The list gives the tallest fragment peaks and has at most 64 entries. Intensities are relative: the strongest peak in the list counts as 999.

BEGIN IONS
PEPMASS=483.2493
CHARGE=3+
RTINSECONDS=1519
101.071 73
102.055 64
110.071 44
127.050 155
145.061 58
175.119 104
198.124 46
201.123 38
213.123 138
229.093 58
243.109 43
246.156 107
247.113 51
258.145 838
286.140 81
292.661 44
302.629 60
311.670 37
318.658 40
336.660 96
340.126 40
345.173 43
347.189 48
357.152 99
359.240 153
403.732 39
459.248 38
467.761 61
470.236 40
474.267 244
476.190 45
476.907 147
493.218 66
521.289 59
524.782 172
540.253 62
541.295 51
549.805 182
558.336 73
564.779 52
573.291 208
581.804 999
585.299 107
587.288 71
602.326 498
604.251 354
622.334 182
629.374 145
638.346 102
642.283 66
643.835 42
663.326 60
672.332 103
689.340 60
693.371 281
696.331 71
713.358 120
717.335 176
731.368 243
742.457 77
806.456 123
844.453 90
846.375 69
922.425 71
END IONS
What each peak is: 521.289 y4 | 622.334 y5 | 311.670 y5 2+ | 693.371 y6 | 347.189 y6 2+ | 806.456 y7 | 403.732 y7 2+ | 467.761 y8 2+ | 524.782 y9 2+ | 581.804 y10 2+ | 638.346 y11 2+ | 286.140 b2 | 642.283 b5 | 558.336 y5-CH4SO | 629.374 y6-CH4SO | 742.457 y7-CH4SO | 459.248 y8-NH3 2+ | 549.805 y10-CH4SO 2+ | 573.291 y10-NH3 2+ | 145.061 a1 | 258.145 a2 | 229.093 NN internal | 243.109 NQ internal | 357.152 NNQ internal | 470.236 LNNQ internal | 101.071 Imm-Q
Matches:
1) (cam)-DLNNQLATAM(ox)RK: low, 50%
2) D(cam)LNNQLATAM(ox)RK: low, 40%
The peaks do not settle the modification site.

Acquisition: Derived from Caenorhabditis elegans. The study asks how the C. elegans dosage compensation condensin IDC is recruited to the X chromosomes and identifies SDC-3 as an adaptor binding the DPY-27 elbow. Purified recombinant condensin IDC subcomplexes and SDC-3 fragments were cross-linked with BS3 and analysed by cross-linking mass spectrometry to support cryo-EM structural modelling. Recorded for this sample: treatment: BS3 cross-linking; dose: 0.5 mM BS3; extract: in-gel trypsin digest of cross-linked bands. The proteins had been digested by trypsin. Acquired on Orbitrap Ascend.